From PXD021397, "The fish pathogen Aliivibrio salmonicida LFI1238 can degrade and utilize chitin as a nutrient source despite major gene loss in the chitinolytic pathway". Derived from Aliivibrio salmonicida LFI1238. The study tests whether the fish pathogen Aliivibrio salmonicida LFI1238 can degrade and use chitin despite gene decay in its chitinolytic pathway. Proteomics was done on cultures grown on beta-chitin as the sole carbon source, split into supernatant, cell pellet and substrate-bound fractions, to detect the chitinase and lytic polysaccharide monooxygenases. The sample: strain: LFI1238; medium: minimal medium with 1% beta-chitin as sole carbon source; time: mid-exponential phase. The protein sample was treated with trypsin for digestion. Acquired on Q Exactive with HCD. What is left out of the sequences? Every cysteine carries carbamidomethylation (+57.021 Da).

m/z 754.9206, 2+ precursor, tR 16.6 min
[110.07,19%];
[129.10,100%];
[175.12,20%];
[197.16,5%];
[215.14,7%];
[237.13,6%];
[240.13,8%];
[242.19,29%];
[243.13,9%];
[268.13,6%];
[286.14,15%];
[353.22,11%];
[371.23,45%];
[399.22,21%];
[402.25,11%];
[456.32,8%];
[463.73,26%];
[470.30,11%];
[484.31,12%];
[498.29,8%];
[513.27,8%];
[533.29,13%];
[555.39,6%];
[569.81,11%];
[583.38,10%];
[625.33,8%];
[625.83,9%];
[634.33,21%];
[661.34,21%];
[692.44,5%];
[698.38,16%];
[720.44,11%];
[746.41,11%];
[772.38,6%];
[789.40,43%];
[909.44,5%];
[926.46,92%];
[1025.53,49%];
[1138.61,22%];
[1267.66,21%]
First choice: LKEIVHQQMGGLR, 99%
Molecular formula: C65H113N21O18S
Calculated mass: 1507.8293 Da
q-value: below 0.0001
Protein match: Inosine-5'-monophosphate dehydrogenase (guaB, B6EGZ5)
Protein's organism: Aliivibrio salmonicida
Fragment annotation:
y8	926.46
y9	1025.53
b3	371.23
y7	789.40
b2	242.19
y8++	463.73
y10	1138.61
y11	1267.66
y11++	634.33
y6	661.34
y1	175.12
imm. H	110.07
y12++	698.38
y5	533.29
b4	484.31
y4	402.25
internal-KEIV	470.30
parent-NH3++	746.41
b3-H2O	353.22
b6	720.44
y10++	569.81
b5	583.38
internal-EI	243.13
y11-H2O++ 13C	625.83
y11-H2O++	625.33
y9++	513.27
a4	456.32
internal-EI-CO	215.14
a5	555.39
internal-VH	237.13
y7-NH3	772.38
y8-NH3	909.44
a6	692.44